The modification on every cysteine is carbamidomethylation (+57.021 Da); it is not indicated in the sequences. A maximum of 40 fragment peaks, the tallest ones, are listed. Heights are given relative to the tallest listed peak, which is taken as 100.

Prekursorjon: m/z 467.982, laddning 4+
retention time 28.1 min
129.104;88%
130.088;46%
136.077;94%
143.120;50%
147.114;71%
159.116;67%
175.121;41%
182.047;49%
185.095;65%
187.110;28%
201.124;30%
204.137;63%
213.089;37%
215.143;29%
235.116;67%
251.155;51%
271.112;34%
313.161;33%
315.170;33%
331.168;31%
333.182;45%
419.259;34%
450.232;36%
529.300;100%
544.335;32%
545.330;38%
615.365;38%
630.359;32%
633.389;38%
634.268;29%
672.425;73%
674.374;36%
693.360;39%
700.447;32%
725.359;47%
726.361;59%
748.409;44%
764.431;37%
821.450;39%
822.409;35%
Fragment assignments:
- 147.114: y1
- 204.137: y2
- 333.182: y3
- 529.300: y5
- 630.359: y6
- 213.089: b2
- 129.104: y1-H2O
- 130.088: y1-NH3
- 187.110: y2-NH3
- 315.170: y3-H2O
- 185.095: a2
- 136.077: Imm-Y
Putative peptide: DPYEHEALFHTPVEGK
Estimated probability: 0.90
Chemical formula: C85H121N21O27
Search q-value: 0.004
Protein match: GrpE protein homolog 1, mitochondrial (GRPEL1, Q9HAV7)
Residues: 171-186
Precursor neutral mass: 1867.899 Da
Peptide ends: one end was not made by the enzyme
Stretches of unproven order: D1-P2, Y3-H10, P12-V13

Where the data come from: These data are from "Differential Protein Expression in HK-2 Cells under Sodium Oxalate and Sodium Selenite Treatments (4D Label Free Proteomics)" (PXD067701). Sample: Homo sapiens. The sample: strain: HK-2; material: cells. Protease: trypsin. Acquired on Q Exactive with HCD.